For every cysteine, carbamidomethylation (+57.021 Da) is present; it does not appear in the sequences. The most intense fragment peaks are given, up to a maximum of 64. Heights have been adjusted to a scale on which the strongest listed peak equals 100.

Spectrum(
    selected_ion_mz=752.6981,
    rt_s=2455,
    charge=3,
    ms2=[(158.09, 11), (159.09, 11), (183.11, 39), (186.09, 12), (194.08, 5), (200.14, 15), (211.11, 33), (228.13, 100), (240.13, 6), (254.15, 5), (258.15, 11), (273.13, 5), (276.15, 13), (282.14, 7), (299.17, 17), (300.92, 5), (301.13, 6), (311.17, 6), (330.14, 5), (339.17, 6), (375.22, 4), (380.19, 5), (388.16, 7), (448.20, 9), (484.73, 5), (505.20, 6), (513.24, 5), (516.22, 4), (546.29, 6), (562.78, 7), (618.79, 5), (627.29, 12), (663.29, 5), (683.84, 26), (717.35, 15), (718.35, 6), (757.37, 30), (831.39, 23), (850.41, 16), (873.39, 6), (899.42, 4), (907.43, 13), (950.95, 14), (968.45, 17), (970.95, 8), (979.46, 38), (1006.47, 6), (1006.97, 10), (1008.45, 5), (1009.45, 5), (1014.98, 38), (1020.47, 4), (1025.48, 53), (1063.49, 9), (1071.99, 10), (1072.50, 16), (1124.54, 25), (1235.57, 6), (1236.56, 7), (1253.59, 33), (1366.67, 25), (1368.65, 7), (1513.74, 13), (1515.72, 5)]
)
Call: LNAGSNWFIEVGHNGNGNVEK (0.99)
Modified residues: none
Elemental formula: C98H146N30O32
Calculated monoisotopic mass: 2255.0719 Da
Precursor mass error: +0.2 ppm
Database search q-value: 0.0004
Marked peaks:
m/z 276.15: y2 +EK
m/z 375.22: y3 +V
m/z 546.29: y5 +GN
m/z 717.35: y7 +GN
m/z 831.39: y8 +N
m/z 968.45: y9 +H
m/z 484.73: y9^2
m/z 1025.48: y10 +G
m/z 513.24: y10^2
m/z 1124.54: y11 +V
m/z 562.78: y11^2
m/z 1253.59: y12 +E
m/z 627.29: y12^2
m/z 1366.67: y13 +I
m/z 683.84: y13^2
m/z 1513.74: y14 +F
m/z 757.37: y14^2
m/z 850.41: y15^2 +W
m/z 907.43: y16^2 +N
m/z 950.95: y17^2 +S
m/z 979.46: y18^2 +G
m/z 1014.98: y19^2 +A
m/z 1071.99: y20^2 +N
m/z 228.13: b2 +LN
m/z 299.17: b3 +A
m/z 258.15: y2-H2O
m/z 1008.45: y10-NH3
m/z 1235.57: y12-H2O
m/z 1236.56: y12-NH3
m/z 970.95: y18-NH3^2
m/z 1006.47: y19-NH3^2
m/z 1063.49: y20-NH3^2
m/z 211.11: b2-NH3
m/z 282.14: b3-NH3
m/z 339.17: b4-NH3
m/z 873.39: b8-NH3
m/z 200.14: a2
m/z 158.09: internal-NA-CO
m/z 186.09: internal-NA
m/z 273.13: internal-NW-CO
m/z 301.13: internal-NW
m/z 330.14: internal-NAGS
m/z 388.16: internal-SNW
m/z 448.20: internal-NWF
m/z 159.09: immonium W
m/z 1006.97: y19-NH3^2 M+1
m/z 1009.45: y10-NH3 M+1
m/z 1072.50: y20^2 M+1

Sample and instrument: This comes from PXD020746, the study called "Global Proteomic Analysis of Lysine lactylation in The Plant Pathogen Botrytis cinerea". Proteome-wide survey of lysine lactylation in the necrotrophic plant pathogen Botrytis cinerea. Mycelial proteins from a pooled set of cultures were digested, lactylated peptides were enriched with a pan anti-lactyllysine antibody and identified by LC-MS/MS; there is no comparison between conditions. Sample details: organism: Botrytis cinerea; strain: B05.10; material: mycelium; genotype: wild type; medium: YEPD; extract: anti-lactyllysine enriched tryptic peptides. Protease for the digest: trypsin. Acquired on Q Exactive HF with HCD.